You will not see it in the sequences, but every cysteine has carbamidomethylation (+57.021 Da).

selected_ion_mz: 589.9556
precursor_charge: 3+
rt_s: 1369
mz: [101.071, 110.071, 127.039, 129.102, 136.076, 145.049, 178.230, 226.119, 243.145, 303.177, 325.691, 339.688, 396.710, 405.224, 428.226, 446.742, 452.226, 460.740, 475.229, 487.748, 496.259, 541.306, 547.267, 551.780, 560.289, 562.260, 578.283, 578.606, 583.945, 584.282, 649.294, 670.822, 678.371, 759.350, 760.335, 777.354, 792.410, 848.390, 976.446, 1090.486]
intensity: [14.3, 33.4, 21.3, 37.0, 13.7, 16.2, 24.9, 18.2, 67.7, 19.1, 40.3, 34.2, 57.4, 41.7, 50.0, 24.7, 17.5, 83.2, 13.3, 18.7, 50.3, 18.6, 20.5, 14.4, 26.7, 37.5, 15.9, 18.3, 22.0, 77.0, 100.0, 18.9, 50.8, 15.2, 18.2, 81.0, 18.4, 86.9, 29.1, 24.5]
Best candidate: GVRDLHNQAQSSGDRQ
Estimated confidence: 99%
Competing matches: nothing close
Share of listed intensity explained: 73%; Backbone bonds with an ion: 10 of 15; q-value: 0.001
Fragment annotation:
| m/z | ion |
|---|---|
| 101.071 | Q immonium |
| 110.071 | H immonium |
| 129.102 | a2 |
| 303.177 | y2 |
| 339.688 | b6++ |
| 396.710 | b7++ |
| 428.226 | b4 |
| 452.226 | b8-NH3++ |
| 460.740 | b8++ |
| 475.229 | y4 |
| 487.748 | b9-NH3++ |
| 496.259 | b9++ |
| 541.306 | b5 |
| 551.780 | b10-NH3++ |
| 560.289 | b10++ |
| 562.260 | y5 |
| 584.282 | prec-NH3+++ |
| 649.294 | y6 |
| 670.822 | y12++ |
| 678.371 | b6 |
| 777.354 | y7 |
| 792.410 | b7 |
| 848.390 | y8 |
| 976.446 | y9 |
| 1090.486 | y10 |

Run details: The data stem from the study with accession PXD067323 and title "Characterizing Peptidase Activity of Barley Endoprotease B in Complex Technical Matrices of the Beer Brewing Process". The study's record names Hordeum vulgare subsp. vulgare and Komagataella phaffii. Sample preparation did not include digestion with a protease. Acquisition details: instrument Orbitrap Fusion Lumos, fragmentation HCD.